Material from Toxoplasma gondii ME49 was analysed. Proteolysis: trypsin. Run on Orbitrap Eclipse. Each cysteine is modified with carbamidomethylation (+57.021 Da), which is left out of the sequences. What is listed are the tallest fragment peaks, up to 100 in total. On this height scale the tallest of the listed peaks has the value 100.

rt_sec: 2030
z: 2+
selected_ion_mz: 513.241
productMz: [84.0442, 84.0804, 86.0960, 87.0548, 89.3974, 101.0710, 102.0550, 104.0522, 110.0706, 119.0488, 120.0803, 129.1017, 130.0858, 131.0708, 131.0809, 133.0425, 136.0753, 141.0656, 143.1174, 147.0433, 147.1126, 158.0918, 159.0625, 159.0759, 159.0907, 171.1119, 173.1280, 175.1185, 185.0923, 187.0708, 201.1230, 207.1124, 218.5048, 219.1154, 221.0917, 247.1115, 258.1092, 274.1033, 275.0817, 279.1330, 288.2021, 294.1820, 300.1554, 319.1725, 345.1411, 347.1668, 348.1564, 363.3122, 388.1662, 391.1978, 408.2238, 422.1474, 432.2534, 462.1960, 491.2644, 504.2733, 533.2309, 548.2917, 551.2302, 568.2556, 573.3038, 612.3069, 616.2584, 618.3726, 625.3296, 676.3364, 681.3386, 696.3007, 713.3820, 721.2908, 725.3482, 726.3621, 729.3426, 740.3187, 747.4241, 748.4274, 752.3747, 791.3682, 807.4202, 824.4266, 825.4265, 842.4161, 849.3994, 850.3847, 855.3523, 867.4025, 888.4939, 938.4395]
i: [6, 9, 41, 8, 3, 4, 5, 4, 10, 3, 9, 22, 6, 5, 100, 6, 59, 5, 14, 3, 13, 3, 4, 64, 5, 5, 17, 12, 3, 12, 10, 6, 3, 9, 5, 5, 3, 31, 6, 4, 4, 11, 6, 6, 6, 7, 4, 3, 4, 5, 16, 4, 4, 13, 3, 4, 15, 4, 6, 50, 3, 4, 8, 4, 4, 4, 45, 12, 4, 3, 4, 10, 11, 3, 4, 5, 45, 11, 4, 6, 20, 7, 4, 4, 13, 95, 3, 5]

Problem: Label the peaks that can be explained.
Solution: 147.1126 = y1+ +K, 294.1820 = y2+ +F, 408.2238 = y3+ +N, 568.2556 = y4+ +C, 681.3386 = y5+ +L, 752.3747 = y6+ +A, 867.4025 = y7+ +D, 938.4395 = y8+ +A, 159.0759 = b2+ +SA, 274.1033 = b3+ +D, 345.1411 = b4+ +A, 129.1017 = y1-H2O+, 130.0858 = y1-NH3+, 391.1978 = y3-NH3+, 551.2302 = y4-NH3+, 849.3994 = y7-H2O+, 141.0656 = b2-H2O+, 131.0809 = a2+, 187.0708 = internal AD, 258.1092 = internal ADA, 275.0817 = internal CN, 300.1554 = internal DAL, 388.1662 = internal LCN, 422.1474 = internal CNF, 84.0804 = imm. K-NH3, 86.0960 = imm. L/I, 87.0548 = imm. N, 120.0803 = imm. F, 133.0425 = imm. C(cam)

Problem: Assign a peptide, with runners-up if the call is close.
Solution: SADALCNFK, 99%

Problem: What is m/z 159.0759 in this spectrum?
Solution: m/z 159.0759, ion b2+, the first 2 residues (SA), charge 1+.